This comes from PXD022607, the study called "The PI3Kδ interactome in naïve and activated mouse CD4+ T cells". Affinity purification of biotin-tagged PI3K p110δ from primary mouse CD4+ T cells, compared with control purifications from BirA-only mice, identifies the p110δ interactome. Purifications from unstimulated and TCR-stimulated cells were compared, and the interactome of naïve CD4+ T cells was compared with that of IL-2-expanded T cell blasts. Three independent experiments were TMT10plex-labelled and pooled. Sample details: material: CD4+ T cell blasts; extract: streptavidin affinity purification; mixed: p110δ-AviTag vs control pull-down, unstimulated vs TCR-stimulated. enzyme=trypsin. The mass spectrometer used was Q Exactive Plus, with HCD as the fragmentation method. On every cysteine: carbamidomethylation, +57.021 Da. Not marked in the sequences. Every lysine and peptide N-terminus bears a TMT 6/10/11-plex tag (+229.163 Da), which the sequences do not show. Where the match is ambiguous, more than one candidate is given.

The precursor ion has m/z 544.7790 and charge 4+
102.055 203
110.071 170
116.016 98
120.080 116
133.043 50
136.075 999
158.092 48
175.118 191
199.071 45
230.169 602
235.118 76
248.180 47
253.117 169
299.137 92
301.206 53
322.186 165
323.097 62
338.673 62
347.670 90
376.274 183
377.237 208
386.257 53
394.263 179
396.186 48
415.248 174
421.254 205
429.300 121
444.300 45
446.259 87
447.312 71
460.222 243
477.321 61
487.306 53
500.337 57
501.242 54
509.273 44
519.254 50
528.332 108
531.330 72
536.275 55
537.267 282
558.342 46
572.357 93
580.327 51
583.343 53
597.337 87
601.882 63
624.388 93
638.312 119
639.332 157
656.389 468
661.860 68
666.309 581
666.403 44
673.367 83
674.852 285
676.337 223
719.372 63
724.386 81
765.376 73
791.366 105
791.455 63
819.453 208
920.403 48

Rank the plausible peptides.
FCEVAKENGM(ox)DVFR
Confidence in the match: 0.99
Other contenders: none

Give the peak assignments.
- E immonium, 102.055
- F immonium, 120.080
- C(cam) immonium, 133.043
- y(1)-NH3, 158.092
- y(1), 175.118
- cleaved tag, 230.169
- y(2), 322.186
- b(1), 377.237
- y(3), 421.254
- a(2), 509.273
- b(2)-H2O, 519.254
- y(4), 536.275
- b(2), 537.267
- AKE internal, 558.342
- b(6)++, 597.337
- a(3), 638.312
- b(7)++, 661.860
- b(3), 666.309
- y(6)-CH4SO, 676.337
- b(4), 765.376

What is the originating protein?
Pyruvate carboxylase, mitochondrial (Pc, Q05920), residues 662 to 675; it is shared, with other genes numbering 1.

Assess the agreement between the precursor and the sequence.
Using the theoretical m/z of 544.7787, one obtains an error of +0.5 ppm.